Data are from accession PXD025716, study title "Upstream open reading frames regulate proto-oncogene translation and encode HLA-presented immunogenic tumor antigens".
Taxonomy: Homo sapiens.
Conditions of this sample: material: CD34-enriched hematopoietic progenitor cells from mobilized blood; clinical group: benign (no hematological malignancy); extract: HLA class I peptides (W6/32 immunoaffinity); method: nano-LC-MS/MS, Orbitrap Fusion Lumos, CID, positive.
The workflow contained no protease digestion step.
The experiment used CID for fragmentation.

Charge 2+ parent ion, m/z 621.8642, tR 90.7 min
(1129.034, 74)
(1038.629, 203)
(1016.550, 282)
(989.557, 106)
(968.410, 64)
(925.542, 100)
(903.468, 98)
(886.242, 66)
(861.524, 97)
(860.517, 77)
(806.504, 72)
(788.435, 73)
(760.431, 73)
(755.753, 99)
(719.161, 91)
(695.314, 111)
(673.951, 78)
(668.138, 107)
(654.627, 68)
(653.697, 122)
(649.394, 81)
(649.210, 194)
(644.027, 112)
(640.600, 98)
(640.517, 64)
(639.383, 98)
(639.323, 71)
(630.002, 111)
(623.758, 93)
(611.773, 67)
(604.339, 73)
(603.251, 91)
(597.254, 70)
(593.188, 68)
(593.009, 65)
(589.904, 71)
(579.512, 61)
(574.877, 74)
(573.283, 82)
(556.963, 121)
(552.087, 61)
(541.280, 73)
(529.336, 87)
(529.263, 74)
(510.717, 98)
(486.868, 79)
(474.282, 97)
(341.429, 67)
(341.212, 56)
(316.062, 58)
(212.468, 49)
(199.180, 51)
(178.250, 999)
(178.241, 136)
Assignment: LLLDSNIRLW
Certainty: confident, 99%
Not ruled out: n/a
PTMs: none
Chemical formula: C58H95N15O15
Calculated mass: 1241.7132 Da
Precursor error: +0.5 ppm
Share of listed intensity explained: 16%
Backbone bonds with an ion: 6 of 9
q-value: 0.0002
Species: Homo sapiens
Observed mass: 1241.714 Da
Residues whose order the peaks leave open: S5-I7
Assignments: {"199.180": "a2", "474.282": "y3", "788.435": "y6", "903.468": "y7", "925.542": "b8", "1016.550": "y8", "1038.629": "b9"}